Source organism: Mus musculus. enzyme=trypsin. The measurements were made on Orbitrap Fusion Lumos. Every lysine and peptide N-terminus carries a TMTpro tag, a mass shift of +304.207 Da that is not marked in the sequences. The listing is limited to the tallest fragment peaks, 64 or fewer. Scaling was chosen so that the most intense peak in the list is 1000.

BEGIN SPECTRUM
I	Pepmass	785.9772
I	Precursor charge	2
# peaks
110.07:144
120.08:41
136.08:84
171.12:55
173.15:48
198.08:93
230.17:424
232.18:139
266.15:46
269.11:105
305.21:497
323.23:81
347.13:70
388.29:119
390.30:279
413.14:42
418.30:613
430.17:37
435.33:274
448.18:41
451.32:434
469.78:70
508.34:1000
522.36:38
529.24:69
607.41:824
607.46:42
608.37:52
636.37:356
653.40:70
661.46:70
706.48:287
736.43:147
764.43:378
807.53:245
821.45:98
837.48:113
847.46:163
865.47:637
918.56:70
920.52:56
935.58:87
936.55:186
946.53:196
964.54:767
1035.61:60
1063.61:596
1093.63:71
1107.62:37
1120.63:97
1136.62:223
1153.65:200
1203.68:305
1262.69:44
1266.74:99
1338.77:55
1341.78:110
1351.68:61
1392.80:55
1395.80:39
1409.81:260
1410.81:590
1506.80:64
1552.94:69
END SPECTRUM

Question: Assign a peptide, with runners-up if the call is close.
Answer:
* LW[+31.9898]QTVVGK | 0.90

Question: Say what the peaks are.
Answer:
y1: 451.32
y2: 508.34
y3: 607.41
y4: 706.48
y5: 807.53
y6: 935.58
y7: 1153.65
b1: 418.30
b2: 636.37
b3: 764.43
b4: 865.47
b5: 964.54
b6: 1063.61
b7: 1120.63
y6-NH3: 918.56
y7-NH3: 1136.62
b4-H2O: 847.46
b5-H2O: 946.53
a1: 390.30
a2: 608.37
a3: 736.43
a4: 837.48
a5: 936.55
a6: 1035.61
internal-W[+31.9898]Q: 347.13
internal-W[+31.9898]QT-H2O: 430.17
internal-W[+31.9898]QT: 448.18
cleaved tag: 305.21

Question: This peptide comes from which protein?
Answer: Serine-threonine kinase receptor-associated protein (Strap, Q9Z1Z2), residues 291 to 298.

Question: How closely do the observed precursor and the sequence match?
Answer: Using the theoretical m/z of 785.9761, one obtains an error of +1.4 ppm.

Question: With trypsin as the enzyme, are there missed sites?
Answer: It has none.